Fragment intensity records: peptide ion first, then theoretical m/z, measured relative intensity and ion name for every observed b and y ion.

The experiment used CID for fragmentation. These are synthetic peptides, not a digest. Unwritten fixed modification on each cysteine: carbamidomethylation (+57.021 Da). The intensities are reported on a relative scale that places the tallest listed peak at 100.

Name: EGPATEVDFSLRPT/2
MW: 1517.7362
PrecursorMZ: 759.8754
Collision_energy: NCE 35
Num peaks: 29
217.118 13 y(2)
284.124 1 b(3)
355.161 3 b(4)
373.219 31 y(3)
418.219 1 y(7)^2
456.209 4 b(5)
486.303 20 y(4)
532.275 1 y(9)^2
573.336 50 y(5)
585.251 8 b(6)
618.317 1 y(11)^2
651.820 87 b(12)^2
666.843 54 y(12)^2
684.320 15 b(7)
695.354 3 y(13)^2
700.346 9 b(13)^2
720.404 34 y(6)
799.347 13 b(8)
835.431 61 y(7)
934.499 48 y(8)
946.415 18 b(9)
1033.447 7 b(10)
1063.542 52 y(9)
1146.531 12 b(11)
1164.589 27 y(10)
1235.627 1 y(11)
1302.632 100 b(12)
1332.679 1 y(12)
1399.685 1 b(13)

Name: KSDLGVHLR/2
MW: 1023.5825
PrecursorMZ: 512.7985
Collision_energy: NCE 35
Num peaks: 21
175.119 12 y(1)
216.134 7 b(2)
251.137 3 b(5)^2
288.203 12 y(2)
291.180 1 y(5)^2
331.161 25 b(3)
347.722 8 y(6)^2
369.201 1 b(7)^2
405.235 5 y(7)^2
425.262 35 y(3)
444.245 10 b(4)
448.751 40 y(8)^2
501.267 2 b(5)
524.330 9 y(4)
581.352 66 y(5)
600.335 12 b(6)
694.436 64 y(6)
737.394 8 b(7)
809.463 48 y(7)
850.478 15 b(8)
896.495 100 y(8)

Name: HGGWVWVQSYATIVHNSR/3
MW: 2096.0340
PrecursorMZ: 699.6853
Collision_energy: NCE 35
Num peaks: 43
252.109 2 b(3)
257.130 6 y(4)^2
262.151 8 y(2)
269.132 2 b(5)^2
306.664 3 y(5)^2
362.172 9 b(6)^2
363.206 2 y(6)^2
376.194 10 y(3)
413.730 10 y(7)^2
438.188 12 b(4)
449.249 6 y(8)^2
513.253 35 y(4)
519.251 23 b(9)^2
530.780 8 y(9)^2
537.257 26 b(5)
574.296 14 y(10)^2
612.321 47 y(5)
636.301 29 b(11)^2
638.326 23 y(11)^2
686.825 13 b(12)^2
687.860 100 y(12)^2
723.336 23 b(6)
725.405 22 y(6)
743.367 10 b(13)^2
780.900 23 y(13)^2
822.405 27 b(7)
826.453 36 y(7)
830.434 10 y(14)^2
861.431 11 b(15)^2
897.490 22 y(8)
918.452 25 b(16)^2
923.473 12 y(15)^2
950.463 10 b(8)
951.984 24 y(16)^2
961.968 16 b(17)^2
980.495 36 y(17)^2
1037.495 8 b(9)
1060.553 11 y(9)
1147.585 9 y(10)
1200.558 2 b(10)
1271.596 6 b(11)
1275.644 6 y(11)
1372.643 4 b(12)

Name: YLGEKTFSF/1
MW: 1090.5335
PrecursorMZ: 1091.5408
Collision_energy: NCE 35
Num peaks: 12
334.176 3 b(3)
400.187 3 y(3)
463.219 26 b(4)
501.234 2 y(4)
591.314 21 b(5)
629.329 25 y(5)
692.361 41 b(6)
758.372 3 y(6)
815.393 37 y(7)
839.430 98 b(7)
926.462 100 b(8)
928.477 4 y(8)

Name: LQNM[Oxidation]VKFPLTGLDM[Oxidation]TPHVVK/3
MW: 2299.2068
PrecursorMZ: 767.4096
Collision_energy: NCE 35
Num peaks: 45
242.150 9 b(2)
246.181 24 y(2)
290.184 4 y(5)^2
345.250 29 y(3)
356.193 16 b(3)
414.226 20 y(7)^2
439.234 8 b(7)^2
471.739 22 y(8)^2
482.309 26 y(4)
503.228 17 b(4)
528.281 30 y(9)^2
544.302 6 b(9)^2
579.361 75 y(5)
594.826 21 b(10)^2
602.297 32 b(5)
607.316 44 y(11)^2
623.337 24 b(11)^2
663.858 27 y(12)^2
680.409 75 y(6)
712.384 69 y(13)^2
730.392 57 b(6)
737.392 74 b(13)^2
785.919 20 y(14)^2
810.910 18 b(14)^2
827.444 54 y(7)
849.966 22 y(15)^2
861.434 77 b(15)^2
877.460 35 b(7)
899.500 41 y(16)^2
909.960 5 b(16)^2
942.471 100 y(8)
973.018 40 y(17)^2
974.513 84 b(8)
1028.024 36 b(18)^2
1030.039 39 y(18)^2
1055.555 21 y(9)
1087.597 48 b(9)
1112.577 37 y(10)
1188.645 10 b(10)
1213.625 20 y(11)
1245.666 11 b(11)
1326.709 6 y(12)
1358.750 3 b(12)
1423.761 4 y(13)
1570.830 1 y(14)

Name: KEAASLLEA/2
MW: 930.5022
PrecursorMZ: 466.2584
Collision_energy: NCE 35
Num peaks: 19
200.613 1 b(4)^2
219.098 11 y(2)
244.129 1 b(5)^2
258.145 1 b(2)
300.671 1 b(6)^2
329.182 2 b(3)
332.182 6 y(3)
357.213 16 b(7)^2
400.219 9 b(4)
421.735 100 b(8)^2
445.266 5 y(4)
487.251 7 b(5)
532.298 5 y(5)
600.335 14 b(6)
603.335 1 y(6)
674.372 1 y(7)
713.419 45 b(7)
803.415 1 y(8)
842.462 18 b(8)

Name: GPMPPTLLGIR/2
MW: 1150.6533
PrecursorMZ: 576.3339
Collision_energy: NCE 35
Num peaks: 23
175.119 1 y(1)
286.122 3 b(3)
286.200 3 y(5)^2
288.203 1 y(2)
336.724 1 y(6)^2
345.224 2 y(3)
383.175 2 b(4)
385.250 2 y(7)^2
433.777 100 y(8)^2
458.309 1 y(4)
480.228 1 b(5)
499.297 10 y(9)^2
547.823 1 y(10)^2
571.393 1 y(5)
581.275 1 b(6)
672.440 1 y(6)
694.359 1 b(7)
769.493 8 y(7)
807.443 1 b(8)
864.465 1 b(9)
866.546 34 y(8)
977.549 1 b(10)
997.586 3 y(9)

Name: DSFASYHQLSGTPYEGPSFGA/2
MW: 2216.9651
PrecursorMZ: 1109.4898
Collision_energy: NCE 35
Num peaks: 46
350.135 1 b(3)
381.177 1 y(4)
421.172 1 b(4)
478.230 6 y(5)
508.204 1 b(5)
535.251 16 y(6)
597.265 1 b(11)^2
664.294 9 y(7)
671.267 1 b(6)
696.315 1 b(13)^2
774.360 1 y(15)^2
777.847 1 b(14)^2
808.326 3 b(7)
827.357 3 y(8)
842.368 1 b(15)^2
855.892 1 y(16)^2
870.879 1 b(16)^2
899.408 4 y(17)^2
919.405 1 b(17)^2
924.410 100 y(9)
934.926 2 y(18)^2
936.385 6 b(8)
962.921 2 b(18)^2
1008.460 2 y(19)^2
1025.457 9 y(10)
1036.455 14 b(19)^2
1049.469 27 b(9)
1051.976 2 y(20)^2
1064.966 11 b(20)^2
1082.479 16 y(11)
1136.501 17 b(10)
1169.511 15 y(12)
1193.522 8 b(11)
1282.595 2 y(13)
1294.570 72 b(12)
1391.623 1 b(13)
1410.654 1 y(14)
1547.713 3 y(15)
1554.686 16 b(14)
1683.729 26 b(15)
1710.776 1 y(16)
1740.750 8 b(16)
1797.808 1 y(17)
1837.803 1 b(17)
1868.845 1 y(18)
1924.835 1 b(18)

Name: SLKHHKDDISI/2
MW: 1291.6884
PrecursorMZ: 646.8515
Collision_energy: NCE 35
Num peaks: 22
201.123 2 b(2)
219.134 5 y(2)
329.218 5 b(3)
332.218 3 y(3)
366.219 2 b(6)^2
447.245 1 y(4)
466.277 5 b(4)
481.246 18 b(8)^2
482.746 19 y(8)^2
537.788 100 b(9)^2
546.793 12 y(9)^2
581.304 93 b(10)^2
603.336 12 y(10)^2
603.336 12 b(5)
690.367 15 y(6)
731.431 8 b(6)
827.426 33 y(7)
846.458 7 b(7)
961.485 13 b(8)
964.485 31 y(8)
1074.569 4 b(9)
1092.580 3 y(9)

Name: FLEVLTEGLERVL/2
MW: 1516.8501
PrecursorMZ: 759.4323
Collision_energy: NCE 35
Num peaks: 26
231.170 1 y(2)
261.160 2 b(2)
387.271 6 y(3)
390.202 1 b(3)
489.271 5 b(4)
515.301 3 y(9)^2
516.314 7 y(4)
564.835 1 y(10)^2
602.355 8 b(5)
629.356 8 y(11)^2
629.398 8 y(5)
644.351 97 b(11)^2
686.420 11 y(6)
693.885 100 b(12)^2
703.403 9 b(6)
815.462 2 y(7)
832.445 2 b(7)
889.467 1 b(8)
916.510 7 y(8)
1002.551 5 b(9)
1029.594 3 y(9)
1128.662 2 y(10)
1131.593 4 b(10)
1257.705 4 y(11)
1287.694 11 b(11)
1386.763 2 b(12)